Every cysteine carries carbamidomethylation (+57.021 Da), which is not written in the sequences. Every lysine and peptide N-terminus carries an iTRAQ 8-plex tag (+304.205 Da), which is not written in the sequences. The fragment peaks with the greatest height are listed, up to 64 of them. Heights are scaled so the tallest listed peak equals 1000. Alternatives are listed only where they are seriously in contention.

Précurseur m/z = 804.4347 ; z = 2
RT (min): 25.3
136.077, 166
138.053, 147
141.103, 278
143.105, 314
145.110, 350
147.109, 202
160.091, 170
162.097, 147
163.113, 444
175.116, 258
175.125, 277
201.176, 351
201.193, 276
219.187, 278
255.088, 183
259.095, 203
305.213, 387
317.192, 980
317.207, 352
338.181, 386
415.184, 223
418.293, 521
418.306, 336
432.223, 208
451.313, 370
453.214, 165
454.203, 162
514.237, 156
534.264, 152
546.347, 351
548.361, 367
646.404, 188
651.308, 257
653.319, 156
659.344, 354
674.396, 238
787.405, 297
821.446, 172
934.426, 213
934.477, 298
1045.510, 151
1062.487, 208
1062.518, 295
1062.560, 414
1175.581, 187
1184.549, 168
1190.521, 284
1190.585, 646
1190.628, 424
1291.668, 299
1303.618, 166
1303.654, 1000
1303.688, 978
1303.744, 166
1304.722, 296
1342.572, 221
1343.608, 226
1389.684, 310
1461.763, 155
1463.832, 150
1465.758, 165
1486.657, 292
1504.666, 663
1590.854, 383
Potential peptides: {"LQQFQGAVDAAR": "confident, 99%"}
PTMs: only the fixed ones; Precursor error: -11.5 ppm; Neutral mass: 1606.855 Da
Peak identities: 317.19 = y3+, 1190.59 = y11+, 418.29 = b1+, 305.21 = cleaved tag, 659.34 = y7+, 546.35 = b2+, 1291.67 = b9+, 934.48 = y9+, 787.41 = y8+, 1062.52 = y10+, 175.12 = y1+, 415.18 = y4-NH3+, 432.22 = y4+, 646.40 = a3+, 1045.51 = y10-NH3+

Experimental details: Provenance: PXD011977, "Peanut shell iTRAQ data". Sample source (organism): Arachis hypogaea. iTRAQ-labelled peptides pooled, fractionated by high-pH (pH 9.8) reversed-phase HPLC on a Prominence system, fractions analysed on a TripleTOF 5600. Sample conditions: run type: fraction series; material: shell; extract: high-pH reversed-phase peptide fraction; itraq channels: mixed treatment conditions. Proteins were digested with trypsin. Measurements were performed with TripleTOF 5600 as the instrument.